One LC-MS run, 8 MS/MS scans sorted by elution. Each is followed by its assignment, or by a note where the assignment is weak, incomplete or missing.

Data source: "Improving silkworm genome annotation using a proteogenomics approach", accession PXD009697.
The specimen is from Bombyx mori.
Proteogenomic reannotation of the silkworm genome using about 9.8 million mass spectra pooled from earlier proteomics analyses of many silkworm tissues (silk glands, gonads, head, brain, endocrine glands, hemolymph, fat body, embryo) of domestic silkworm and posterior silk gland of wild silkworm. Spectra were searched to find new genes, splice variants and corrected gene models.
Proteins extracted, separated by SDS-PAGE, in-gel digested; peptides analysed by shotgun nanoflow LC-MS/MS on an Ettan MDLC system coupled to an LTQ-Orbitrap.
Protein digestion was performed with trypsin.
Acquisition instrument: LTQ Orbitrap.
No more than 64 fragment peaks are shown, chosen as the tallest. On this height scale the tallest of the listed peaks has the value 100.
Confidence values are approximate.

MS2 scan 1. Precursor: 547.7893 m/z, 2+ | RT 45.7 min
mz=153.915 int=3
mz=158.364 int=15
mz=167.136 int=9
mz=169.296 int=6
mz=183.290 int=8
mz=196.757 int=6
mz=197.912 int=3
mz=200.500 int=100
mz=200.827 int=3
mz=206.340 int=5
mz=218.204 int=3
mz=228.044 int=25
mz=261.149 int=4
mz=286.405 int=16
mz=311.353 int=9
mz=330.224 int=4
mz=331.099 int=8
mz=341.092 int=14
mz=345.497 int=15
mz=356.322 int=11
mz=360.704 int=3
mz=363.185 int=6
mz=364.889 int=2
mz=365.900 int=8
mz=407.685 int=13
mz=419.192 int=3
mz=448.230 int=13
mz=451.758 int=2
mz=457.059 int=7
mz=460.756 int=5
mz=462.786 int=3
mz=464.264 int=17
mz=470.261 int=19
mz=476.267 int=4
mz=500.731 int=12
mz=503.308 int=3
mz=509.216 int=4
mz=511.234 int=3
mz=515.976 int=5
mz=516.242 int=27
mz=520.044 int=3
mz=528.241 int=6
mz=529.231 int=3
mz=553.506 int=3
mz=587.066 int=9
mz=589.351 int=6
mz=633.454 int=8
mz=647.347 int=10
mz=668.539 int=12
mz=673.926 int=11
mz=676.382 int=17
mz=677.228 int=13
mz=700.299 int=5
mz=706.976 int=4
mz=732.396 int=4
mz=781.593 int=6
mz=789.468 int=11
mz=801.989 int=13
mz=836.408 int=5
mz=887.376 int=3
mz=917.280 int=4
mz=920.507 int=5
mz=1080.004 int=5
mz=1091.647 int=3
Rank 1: SSMLSLITN[Deamidated]K - 0.85
Elemental formula: C46H83N11O17S
Calculated mass: 1093.5689 Da
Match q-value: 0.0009
Source protein: C-type lectin 10 (100329157, D2X2F6)
Protein's organism: Bombyx mori
Neutral mass: 1093.564 Da
Explained peaks: 676.382 = y6; 789.468 = y7; 589.351 = y5; 363.185 = y3; 920.507 = y8; 460.756 = y8^2+; 476.267 = y4; 732.396 = b7; 419.192 = b4; 451.758 = y8-H2O^2+

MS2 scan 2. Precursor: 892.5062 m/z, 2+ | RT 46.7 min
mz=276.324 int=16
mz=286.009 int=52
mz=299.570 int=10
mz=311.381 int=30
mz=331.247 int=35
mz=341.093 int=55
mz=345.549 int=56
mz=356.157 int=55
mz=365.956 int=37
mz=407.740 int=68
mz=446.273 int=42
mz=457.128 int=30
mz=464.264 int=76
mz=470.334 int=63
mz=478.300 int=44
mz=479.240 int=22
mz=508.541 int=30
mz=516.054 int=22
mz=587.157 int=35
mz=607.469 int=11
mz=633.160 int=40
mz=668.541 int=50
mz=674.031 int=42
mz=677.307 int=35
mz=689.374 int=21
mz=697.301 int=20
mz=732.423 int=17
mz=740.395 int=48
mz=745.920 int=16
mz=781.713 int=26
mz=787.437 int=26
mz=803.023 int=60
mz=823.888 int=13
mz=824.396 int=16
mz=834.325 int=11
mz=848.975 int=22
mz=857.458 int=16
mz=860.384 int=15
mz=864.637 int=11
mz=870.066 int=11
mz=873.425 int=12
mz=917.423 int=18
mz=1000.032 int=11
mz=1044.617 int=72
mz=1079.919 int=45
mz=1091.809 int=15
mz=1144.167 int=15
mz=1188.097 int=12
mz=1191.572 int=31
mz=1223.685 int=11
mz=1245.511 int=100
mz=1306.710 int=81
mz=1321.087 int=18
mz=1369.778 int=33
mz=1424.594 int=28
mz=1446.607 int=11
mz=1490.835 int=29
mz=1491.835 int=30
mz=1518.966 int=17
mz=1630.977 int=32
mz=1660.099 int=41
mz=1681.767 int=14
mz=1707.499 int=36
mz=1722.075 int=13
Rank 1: PLGFPLDRPVVDALFK - 0.85
Elemental formula: C86H134N20O21
Calculated mass: 1783.0032 Da
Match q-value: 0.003
Source protein: Arylphorin (733005, Q1HPP4)
Protein's organism: Bombyx mori
Neutral mass: 1782.998 Da
Explained peaks: 1306.710 = b12; 1044.617 = y9; 740.395 = b7; 478.300 = y4; 1369.778 = y12; 1491.835 = b14 isotope; 1490.835 = b14; 787.437 = y14^2+; 689.374 = b13^2+; 745.920 = b14^2+

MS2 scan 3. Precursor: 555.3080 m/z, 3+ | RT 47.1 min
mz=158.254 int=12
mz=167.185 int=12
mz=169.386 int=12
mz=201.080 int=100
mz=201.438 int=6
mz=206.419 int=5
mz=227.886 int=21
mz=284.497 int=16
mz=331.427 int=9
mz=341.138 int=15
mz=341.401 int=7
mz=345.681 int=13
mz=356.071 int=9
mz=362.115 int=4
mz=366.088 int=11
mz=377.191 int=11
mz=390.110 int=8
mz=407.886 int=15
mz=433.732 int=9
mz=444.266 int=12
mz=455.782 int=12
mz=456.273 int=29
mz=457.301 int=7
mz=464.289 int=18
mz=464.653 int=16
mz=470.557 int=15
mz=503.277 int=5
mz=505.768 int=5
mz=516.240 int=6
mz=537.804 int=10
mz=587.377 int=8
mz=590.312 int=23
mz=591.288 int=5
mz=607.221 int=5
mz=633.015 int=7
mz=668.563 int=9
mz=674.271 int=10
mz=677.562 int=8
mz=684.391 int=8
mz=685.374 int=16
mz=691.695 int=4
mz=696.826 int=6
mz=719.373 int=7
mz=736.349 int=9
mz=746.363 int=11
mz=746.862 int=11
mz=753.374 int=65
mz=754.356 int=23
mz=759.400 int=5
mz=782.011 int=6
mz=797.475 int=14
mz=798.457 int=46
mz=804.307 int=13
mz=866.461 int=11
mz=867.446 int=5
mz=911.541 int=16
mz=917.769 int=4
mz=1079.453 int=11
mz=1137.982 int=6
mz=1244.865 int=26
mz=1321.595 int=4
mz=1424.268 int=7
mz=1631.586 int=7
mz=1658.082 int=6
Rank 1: ILEVTQ[Deamidated]ILYSNIQ[Deamidated]K - 0.55 or ILEVTQ[Deamidated]ILYSN[Deamidated]IQK - 0.30
These differ only in where the modification sits.
Neutral mass: 1662.902 Da
Explained peaks (top candidate): 753.374 = y6; 798.457 = b7; 590.312 = y5; 685.374 = b6; 911.541 = b8; 377.191 = y6^2+; 866.461 = y7; 736.349 = y6-NH3; 433.732 = y7^2+; 719.373 = y12^2+; 503.277 = y4

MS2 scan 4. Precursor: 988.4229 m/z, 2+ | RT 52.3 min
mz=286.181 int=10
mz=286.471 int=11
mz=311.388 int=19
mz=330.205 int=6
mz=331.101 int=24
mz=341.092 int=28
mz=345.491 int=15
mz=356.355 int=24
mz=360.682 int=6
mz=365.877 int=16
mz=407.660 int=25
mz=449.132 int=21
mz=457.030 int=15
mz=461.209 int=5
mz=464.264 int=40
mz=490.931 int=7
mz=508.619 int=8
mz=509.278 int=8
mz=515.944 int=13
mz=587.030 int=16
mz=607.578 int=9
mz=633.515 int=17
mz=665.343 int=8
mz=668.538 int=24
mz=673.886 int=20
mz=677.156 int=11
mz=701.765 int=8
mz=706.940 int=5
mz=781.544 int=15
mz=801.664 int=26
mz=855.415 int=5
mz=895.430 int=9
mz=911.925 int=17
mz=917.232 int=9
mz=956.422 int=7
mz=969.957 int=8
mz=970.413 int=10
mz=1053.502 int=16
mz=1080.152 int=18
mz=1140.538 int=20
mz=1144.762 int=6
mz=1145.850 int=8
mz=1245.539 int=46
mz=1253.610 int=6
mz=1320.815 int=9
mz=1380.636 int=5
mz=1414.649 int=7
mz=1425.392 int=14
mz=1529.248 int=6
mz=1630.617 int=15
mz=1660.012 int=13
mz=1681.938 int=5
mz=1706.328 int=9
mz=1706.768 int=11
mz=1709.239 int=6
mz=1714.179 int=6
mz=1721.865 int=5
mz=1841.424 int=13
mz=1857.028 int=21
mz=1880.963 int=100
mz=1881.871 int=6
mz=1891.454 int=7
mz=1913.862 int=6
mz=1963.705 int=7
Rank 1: LGDM[+15.9949]Q[+0.9840]C[+58.0055]LSSATEQ[+0.9840]FLEK - 0.70 or LGDM[+15.9949]QC[+58.0055]LSSATEQ[+0.9840]FLEK via the M+1 peak - 0.15
A deamidated peptide is hard to tell from a heavier isotope of the unmodified one.
Neutral mass: 1974.831 Da
Explained peaks (top candidate): 1140.538 = y10; 1053.502 = y9; 895.430 = y7; 665.343 = y5; 956.422 = precursor-CH4SO^2+; 1414.649 = y12; 1253.610 = y11

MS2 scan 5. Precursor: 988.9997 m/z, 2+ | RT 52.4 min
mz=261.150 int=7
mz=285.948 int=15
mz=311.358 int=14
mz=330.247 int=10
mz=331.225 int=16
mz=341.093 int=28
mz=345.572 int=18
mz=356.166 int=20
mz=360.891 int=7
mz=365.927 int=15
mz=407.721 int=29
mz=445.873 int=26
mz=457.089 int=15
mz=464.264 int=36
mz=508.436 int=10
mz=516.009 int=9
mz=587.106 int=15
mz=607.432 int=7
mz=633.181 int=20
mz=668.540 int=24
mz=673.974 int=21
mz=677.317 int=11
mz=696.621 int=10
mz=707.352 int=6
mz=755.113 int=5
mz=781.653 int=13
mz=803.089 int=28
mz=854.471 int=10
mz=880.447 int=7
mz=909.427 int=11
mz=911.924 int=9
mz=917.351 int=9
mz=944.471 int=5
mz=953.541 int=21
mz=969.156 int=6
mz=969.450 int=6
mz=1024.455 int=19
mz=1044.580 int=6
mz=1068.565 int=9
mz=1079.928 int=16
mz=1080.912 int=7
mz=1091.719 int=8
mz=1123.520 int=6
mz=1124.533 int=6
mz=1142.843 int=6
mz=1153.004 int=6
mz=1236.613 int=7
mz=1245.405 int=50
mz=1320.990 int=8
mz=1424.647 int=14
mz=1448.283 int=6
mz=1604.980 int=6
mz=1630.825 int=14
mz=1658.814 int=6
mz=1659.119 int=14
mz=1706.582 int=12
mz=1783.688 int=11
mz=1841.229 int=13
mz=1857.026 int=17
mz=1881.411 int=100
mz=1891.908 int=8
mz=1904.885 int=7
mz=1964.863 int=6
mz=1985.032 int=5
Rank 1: IHLETFIVN[Deamidated]GFASDIN[Deamidated]GK - 0.25
Neutral mass: 1975.985 Da
Explained peaks: 953.541 = b8; 1024.455 = y10; 909.427 = y9; 854.471 = b7; 1068.565 = b9; 1236.613 = y12; 1124.533 = y11 isotope; 707.352 = b13-NH3^2+; 1123.520 = y11; 1658.814 = b15

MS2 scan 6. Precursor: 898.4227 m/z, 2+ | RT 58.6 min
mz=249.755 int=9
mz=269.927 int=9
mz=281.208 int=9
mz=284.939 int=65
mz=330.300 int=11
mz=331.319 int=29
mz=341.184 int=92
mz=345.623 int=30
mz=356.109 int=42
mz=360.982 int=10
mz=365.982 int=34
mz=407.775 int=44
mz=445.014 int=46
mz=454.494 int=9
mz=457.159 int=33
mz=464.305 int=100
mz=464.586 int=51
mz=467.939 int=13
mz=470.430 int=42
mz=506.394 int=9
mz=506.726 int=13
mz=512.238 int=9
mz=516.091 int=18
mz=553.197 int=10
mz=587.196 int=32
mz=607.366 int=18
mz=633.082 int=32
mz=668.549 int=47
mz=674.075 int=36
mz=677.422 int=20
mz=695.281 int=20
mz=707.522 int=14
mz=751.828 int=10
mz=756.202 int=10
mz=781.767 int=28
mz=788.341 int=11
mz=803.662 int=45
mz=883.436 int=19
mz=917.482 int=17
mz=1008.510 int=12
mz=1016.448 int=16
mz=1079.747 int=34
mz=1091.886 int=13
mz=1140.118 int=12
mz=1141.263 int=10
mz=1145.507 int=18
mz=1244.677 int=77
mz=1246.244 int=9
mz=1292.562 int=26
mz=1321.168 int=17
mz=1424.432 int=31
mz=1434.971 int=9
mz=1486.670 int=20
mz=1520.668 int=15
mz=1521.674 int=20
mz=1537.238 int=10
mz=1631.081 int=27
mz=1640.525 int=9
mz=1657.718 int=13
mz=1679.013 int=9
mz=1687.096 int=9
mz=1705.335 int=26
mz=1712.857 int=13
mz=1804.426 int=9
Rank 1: FKDIFEEVFQ[Deamidated]SDYK - 0.75
Neutral mass: 1794.831 Da
Explained peaks: 1292.562 = y10; 1486.670 = b12; 1521.674 = y12 isotope; 1145.507 = y9; 1016.448 = y8; 1520.668 = y12; 1008.510 = b8; 788.341 = y6; 751.828 = y12-H2O^2+; 512.238 = y4

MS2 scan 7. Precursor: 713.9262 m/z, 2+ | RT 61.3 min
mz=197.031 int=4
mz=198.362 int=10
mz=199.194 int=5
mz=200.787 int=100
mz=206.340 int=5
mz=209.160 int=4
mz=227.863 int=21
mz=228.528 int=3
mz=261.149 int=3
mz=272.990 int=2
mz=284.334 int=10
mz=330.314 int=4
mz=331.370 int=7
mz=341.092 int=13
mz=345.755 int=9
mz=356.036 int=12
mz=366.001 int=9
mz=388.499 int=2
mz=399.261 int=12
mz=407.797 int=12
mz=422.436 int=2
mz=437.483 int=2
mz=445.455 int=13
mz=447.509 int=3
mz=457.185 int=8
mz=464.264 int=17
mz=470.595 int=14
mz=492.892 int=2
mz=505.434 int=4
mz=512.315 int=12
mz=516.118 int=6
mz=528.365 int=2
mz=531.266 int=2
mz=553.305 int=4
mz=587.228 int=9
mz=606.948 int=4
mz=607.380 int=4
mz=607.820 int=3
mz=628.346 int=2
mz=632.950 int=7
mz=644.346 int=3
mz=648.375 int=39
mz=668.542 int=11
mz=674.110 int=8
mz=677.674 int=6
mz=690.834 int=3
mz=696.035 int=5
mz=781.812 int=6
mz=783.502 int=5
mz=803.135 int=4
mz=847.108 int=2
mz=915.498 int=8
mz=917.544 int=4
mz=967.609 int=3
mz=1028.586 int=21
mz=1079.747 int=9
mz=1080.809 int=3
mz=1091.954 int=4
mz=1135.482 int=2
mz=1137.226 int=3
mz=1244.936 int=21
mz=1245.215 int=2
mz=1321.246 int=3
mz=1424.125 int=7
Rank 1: GM[Oxidation]AALALTGLLPAVL - 0.65
Neutral mass: 1425.838 Da
Explained peaks: 1028.586 = b11; 399.261 = y4; 915.498 = b10; 783.502 = y8; 644.346 = b7; 531.266 = b6

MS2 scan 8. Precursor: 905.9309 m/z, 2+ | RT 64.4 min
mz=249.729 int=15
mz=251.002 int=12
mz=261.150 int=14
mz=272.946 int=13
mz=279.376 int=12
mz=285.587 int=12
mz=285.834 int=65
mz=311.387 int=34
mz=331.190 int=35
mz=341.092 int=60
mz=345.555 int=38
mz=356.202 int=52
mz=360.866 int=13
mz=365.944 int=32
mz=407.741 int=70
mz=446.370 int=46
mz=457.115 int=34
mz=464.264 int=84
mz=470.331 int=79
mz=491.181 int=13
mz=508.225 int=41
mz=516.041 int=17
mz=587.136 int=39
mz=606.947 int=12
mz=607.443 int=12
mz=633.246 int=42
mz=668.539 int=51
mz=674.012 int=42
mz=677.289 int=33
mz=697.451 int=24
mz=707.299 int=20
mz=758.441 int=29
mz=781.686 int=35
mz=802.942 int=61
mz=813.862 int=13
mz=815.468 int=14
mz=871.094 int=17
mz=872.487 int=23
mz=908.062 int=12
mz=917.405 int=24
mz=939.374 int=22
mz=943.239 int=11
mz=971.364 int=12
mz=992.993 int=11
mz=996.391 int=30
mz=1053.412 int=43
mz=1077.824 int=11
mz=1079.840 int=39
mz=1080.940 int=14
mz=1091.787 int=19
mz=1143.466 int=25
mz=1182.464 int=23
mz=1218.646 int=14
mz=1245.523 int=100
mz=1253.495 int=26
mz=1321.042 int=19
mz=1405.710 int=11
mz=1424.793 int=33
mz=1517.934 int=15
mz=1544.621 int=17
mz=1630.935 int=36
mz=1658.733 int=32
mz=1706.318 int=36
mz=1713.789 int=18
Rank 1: IALFIAEGGPEC[+58.0055]FQ[+0.9840]Q[+0.9840]K - 0.80
Neutral mass: 1809.847 Da
Explained peaks: 1053.412 = y9; 996.391 = y8; 758.441 = b7; 1253.495 = y11; 1182.464 = y10; 872.487 = b9; 939.374 = y7; 815.468 = b8; 813.862 = y14^2+